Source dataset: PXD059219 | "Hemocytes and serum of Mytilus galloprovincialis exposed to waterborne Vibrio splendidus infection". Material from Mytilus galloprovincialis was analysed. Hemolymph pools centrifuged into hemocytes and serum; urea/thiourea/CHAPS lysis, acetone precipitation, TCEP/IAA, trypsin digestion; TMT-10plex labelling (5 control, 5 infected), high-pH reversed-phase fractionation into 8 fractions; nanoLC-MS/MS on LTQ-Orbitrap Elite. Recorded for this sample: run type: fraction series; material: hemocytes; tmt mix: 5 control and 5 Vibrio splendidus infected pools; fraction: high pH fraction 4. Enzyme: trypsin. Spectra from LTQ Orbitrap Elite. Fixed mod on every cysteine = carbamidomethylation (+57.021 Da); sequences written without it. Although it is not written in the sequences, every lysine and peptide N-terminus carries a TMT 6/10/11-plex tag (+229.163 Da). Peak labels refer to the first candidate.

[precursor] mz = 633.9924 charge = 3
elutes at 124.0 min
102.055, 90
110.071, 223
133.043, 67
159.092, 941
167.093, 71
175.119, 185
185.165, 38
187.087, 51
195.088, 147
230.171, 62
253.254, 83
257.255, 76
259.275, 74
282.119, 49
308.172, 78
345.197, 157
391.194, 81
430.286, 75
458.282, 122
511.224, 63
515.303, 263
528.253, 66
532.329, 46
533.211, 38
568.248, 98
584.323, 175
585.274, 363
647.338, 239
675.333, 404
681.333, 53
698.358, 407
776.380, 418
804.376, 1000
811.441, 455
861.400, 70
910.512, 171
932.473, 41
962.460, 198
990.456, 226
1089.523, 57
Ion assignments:
ion	m/z
y1	175.119
y3	391.194
y4	528.253
y5	585.274
y6	698.358
y7	811.441
y8	910.512
b1	345.197
b2	458.282
b3	515.303
b4	675.333
b5	804.376
b6	990.456
b7	1089.523
y4-NH3	511.224
y5-NH3	568.248
y6-NH3	681.333
a2	430.286
a4	647.338
a5	776.380
a6	962.460
internal GH-CO	167.093
internal GH	195.088
internal GHS	282.119
internal LGH	308.172
imm E	102.055
imm H	110.071
imm C(cam)	133.043
imm W	159.092
intact tag	230.171
Match: DIGCEWVILGHSER
Probability: 0.99
Other candidates: none close
Modified residues: only the fixed ones
Elemental formula: C80[13C]4H131N22[15N]O25S
Matched intensity: 91%
Precursor neutral mass: 1898.955 Da
Residues the ladder does not order: S12-E13